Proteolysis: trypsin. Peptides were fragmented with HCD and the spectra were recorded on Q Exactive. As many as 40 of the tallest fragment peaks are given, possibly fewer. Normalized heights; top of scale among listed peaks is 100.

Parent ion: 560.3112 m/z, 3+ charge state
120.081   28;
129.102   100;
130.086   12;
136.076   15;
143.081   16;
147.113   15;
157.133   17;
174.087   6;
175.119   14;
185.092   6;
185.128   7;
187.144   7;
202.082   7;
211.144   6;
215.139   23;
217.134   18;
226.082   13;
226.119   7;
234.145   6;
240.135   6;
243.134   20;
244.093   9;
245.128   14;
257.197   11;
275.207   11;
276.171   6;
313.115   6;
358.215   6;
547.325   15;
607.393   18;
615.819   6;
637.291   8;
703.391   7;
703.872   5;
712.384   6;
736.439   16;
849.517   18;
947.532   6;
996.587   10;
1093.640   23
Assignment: AAIENSPFLEGFKKK (prob. 0.99)
Molecular formula: C78H123N19O22; Share of listed intensity explained: 56%; Backbone bonds with an ion: 9 of 14; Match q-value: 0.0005; Measured neutral mass: 1677.912 Da; Residues whose order the peaks leave open: E4-S6, G11-K13
Matched peaks: 147.113 [y1 +K], 275.207 [y2 +K], 607.393 [y5 +GFK], 736.439 [y6 +E], 849.517 [y7 +L], 996.587 [y8 +F], 1093.640 [y9 +P], 547.325 [y9²⁺], 712.384 [y12²⁺ +ENS], 143.081 [b2 +AA], 129.102 [y1-H2O], 130.086 [y1-NH3], 257.197 [y2-H2O], 703.872 [y12-NH3²⁺], 358.215 [int. PFL], 120.081 [Imm-F]